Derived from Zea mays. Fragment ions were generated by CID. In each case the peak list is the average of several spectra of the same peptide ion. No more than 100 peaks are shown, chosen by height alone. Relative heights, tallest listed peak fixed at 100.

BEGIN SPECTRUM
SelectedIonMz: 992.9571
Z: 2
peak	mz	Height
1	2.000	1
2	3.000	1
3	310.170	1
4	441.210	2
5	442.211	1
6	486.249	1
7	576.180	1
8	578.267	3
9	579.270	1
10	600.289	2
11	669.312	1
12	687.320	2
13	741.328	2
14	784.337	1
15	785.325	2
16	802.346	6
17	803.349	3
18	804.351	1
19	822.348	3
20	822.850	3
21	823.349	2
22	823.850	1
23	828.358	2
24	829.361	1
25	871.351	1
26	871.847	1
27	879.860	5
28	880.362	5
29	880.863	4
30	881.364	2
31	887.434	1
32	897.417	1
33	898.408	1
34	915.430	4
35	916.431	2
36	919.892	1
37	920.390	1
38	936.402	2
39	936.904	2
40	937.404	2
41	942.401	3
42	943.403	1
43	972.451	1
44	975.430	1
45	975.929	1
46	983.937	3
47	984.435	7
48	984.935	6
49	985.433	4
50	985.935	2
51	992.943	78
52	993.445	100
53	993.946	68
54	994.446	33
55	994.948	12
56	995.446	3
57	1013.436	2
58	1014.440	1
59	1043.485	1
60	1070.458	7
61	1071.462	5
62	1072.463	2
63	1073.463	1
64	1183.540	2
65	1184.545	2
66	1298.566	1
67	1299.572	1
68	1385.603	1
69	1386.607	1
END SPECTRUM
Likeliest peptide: ILDGSNSDIGANSYHMYK
Conf.: 0.99
Could also be: none close
Modifications: none; Elemental formula: C85H129N23O30S; Matched intensity: 95%; Cleavages seen: 16 of 17; Protein match: 4-hydroxy-7-methoxy-3-oxo-3,4-dihydro-2H-1,4-benzoxazin-2-yl glucoside beta-D-glucosidase 1, chloroplastic (GLU1, P49235); Protein positions: 118-135; Taxon: Zea mays; Stretches of unproven order: G4-S5
Assignments: 310.170 -> y2; 441.210 -> y3; 578.267 -> y4; 741.328 -> y5; 828.358 -> y6; 942.401 -> y7; 1013.436 -> y8; 1070.458 -> y9; 1183.540 -> y10; 1298.566 -> y11; 1385.603 -> y12; 822.348 -> y15^2; 879.860 -> y16^2; 936.402 -> y17^2; 486.249 -> b5; 600.289 -> b6; 687.320 -> b7; 802.346 -> b8; 915.430 -> b9; 972.451 -> b10; 1043.485 -> b11; 919.892 -> b17^2; 871.351 -> y16-NH3^2; 669.312 -> b7-H2O; 784.337 -> b8-H2O; 785.325 -> b8-NH3; 897.417 -> b9-H2O; 898.408 -> b9-NH3; 887.434 -> a9; 983.937 -> parent-H2O^2; 984.435 -> parent-NH3^2; 992.943 -> parent^2; 442.211 -> y3 M+1; 579.270 -> y4 M+1; 803.349 -> b8 M+1; 804.351 -> b8 M+2; 822.850 -> y15^2 M+1; 823.349 -> y15^2 M+2; 823.850 -> y15^2 M+3; 829.361 -> y6 M+1; 871.847 -> y16-NH3^2 M+1; 880.362 -> y16^2 M+1; 880.863 -> y16^2 M+2; 881.364 -> y16^2 M+3; 916.431 -> b9 M+1; 920.390 -> b17^2 M+1; 936.904 -> y17^2 M+1; 937.404 -> y17^2 M+2; 943.403 -> y7 M+1; 984.935 -> parent-NH3^2 M+1; 985.433 -> parent-NH3^2 M+2; 985.935 -> parent-NH3^2 M+3; 993.445 -> parent^2 M+1; 993.946 -> parent^2 M+2; 994.446 -> parent^2 M+3; 1014.440 -> y8 M+1; 1071.462 -> y9 M+1; 1072.463 -> y9 M+2; 1073.463 -> y9 M+3; 1184.545 -> y10 M+1; 1299.572 -> y11 M+1; 1386.607 -> y12 M+1